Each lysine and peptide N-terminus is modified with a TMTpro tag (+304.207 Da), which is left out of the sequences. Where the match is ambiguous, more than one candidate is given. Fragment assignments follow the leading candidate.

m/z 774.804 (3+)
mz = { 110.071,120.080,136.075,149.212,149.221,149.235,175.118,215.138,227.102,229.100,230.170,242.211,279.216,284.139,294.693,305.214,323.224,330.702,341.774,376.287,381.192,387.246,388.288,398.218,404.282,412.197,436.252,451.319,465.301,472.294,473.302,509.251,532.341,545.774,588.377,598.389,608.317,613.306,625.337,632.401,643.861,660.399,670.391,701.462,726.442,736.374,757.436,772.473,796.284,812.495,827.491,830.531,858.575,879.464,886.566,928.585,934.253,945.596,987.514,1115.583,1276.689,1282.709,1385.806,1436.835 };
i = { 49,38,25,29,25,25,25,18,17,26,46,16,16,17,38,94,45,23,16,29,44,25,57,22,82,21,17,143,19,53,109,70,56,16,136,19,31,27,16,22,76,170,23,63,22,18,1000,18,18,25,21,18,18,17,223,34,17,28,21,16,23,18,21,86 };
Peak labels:
451.319  y1 +K
588.377  y2 +H
294.693  y2²⁺
701.462  y3 +I
928.585  y5 +VQ
670.391  y8²⁺ +PWQ
1436.835  y9 +P
404.282  b1 +V
532.341  b2 +Q
660.399  b3 +Q
886.566  b5 +LL
812.495  y4-NH3
376.287  a1
632.401  a3
858.575  a5
381.192  PPW internal
412.197  PWQ internal
509.251  PPWQ internal
608.317  PPWQV internal
736.374  PPWQVQ internal
110.071  immonium H
305.214  whole tag
Possible identities:
  VQQLLPPWQVQIHK | very high, 99%
Molecular formula: C97[13C]14H178N24[15N]4O25 | Monoisotopic mass: 2321.3869 Da | Backbone bonds with an ion: 9 of 13 | Source protein: V-type proton ATPase subunit a (Tcirg1, Q91W06) | Residues: 286-299 | Organism: Mus musculus | Order not shown by the fragments: P7-Q9, V10-Q11

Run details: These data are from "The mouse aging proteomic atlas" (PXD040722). Sample source (organism): Mus musculus. Proteolysis: trypsin. Source instrument: Orbitrap Fusion Lumos.